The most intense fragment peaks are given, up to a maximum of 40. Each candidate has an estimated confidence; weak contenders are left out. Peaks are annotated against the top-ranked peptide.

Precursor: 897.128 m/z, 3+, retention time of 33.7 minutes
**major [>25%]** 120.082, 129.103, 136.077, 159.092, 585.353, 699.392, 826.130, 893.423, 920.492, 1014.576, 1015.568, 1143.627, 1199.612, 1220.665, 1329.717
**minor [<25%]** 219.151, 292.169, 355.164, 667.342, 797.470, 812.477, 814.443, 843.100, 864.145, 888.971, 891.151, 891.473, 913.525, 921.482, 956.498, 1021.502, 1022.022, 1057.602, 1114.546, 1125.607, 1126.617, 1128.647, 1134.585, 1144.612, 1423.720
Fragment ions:
y5	585.353
y6	699.392
y7	812.477
y8	913.525
y9	1014.576
y10	1143.627
y11	1329.717
y17 2+	1021.502
y19 2+	1114.546
y21 2+	1199.612
b2	292.169
b8	893.423
y1-H2O	129.103
y10-H2O	1125.607
int. PEQ	355.164
imm Y	136.077
imm W	159.092
y10-H2O 13C	1126.617
Peptide call: YKGLGEMNPEQLWETTLNPANRK
Conf.: near certain
Calculated mass: 2688.3330 Da
From protein: DNA topoisomerase (ATP-hydrolyzing) (DEACI_2839, A0A8S0WH31)
Observed mass: 2688.362 Da

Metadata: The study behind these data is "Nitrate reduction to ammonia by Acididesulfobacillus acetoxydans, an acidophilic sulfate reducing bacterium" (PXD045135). The sample was prepared from Acididesulfobacillus acetoxydans. Recorded for this sample: strain: DSM 29876; material: cells; medium: anoxic basal medium with glycerol and yeast extract; time: mid-exponential phase; treatment: sulfate as electron acceptor (20 mM sulfate). Proteolytic enzyme: trypsin. Mass spectrometer: Orbitrap Exploris 480. Fragmentation method: HCD.